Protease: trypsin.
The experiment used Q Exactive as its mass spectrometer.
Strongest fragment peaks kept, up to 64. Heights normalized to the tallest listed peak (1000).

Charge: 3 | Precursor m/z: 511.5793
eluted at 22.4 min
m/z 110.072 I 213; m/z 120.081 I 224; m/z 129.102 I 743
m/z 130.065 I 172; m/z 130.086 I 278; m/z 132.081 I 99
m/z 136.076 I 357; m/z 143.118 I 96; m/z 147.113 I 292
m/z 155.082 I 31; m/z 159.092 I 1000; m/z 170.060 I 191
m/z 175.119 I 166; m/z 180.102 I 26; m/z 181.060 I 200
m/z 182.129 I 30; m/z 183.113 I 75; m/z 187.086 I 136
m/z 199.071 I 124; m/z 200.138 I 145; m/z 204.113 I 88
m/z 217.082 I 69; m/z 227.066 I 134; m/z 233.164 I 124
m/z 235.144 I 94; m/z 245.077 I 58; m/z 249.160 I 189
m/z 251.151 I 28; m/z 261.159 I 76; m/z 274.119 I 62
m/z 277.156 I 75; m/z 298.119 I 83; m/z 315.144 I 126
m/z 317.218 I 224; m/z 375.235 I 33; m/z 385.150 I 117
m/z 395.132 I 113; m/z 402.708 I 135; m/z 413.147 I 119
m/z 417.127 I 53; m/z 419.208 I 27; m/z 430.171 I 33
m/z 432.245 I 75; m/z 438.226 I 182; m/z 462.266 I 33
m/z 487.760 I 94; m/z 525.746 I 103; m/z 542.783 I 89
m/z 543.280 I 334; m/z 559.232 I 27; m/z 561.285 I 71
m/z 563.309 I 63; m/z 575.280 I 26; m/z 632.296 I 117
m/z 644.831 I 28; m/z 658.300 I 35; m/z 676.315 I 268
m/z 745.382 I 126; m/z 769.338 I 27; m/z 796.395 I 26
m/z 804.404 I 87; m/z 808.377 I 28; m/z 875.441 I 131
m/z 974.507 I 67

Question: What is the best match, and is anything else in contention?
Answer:
1. EDWQVAKDEDGIK (99%)

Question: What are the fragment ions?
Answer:
147.113,y1
317.218,y3
432.245,y4
561.285,y5
676.315,y6
804.404,y7
402.708,y7^2+
875.441,y8
438.226,y8^2+
974.507,y9
487.760,y9^2+
644.831,y11^2+
245.077,b2
129.102,y1-18
130.086,y1-17
543.280,y5-18
658.300,y6-18
542.783,y10-18^2+
227.066,b2-18
413.147,b3-18
217.082,a2
200.138,internal AK
315.144,internal WQ
417.127,internal DEDG
430.171,internal DWQ
159.092,immonium W

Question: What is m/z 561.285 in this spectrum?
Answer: Assignment for m/z 561.285: y5, i.e. the last 5 residues (EDGIK), charge 1+.

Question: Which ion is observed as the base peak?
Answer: m/z 159.092 is immonium W: the immonium ion of tryptophan.

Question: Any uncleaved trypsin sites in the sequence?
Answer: The peptide has 1, after K7.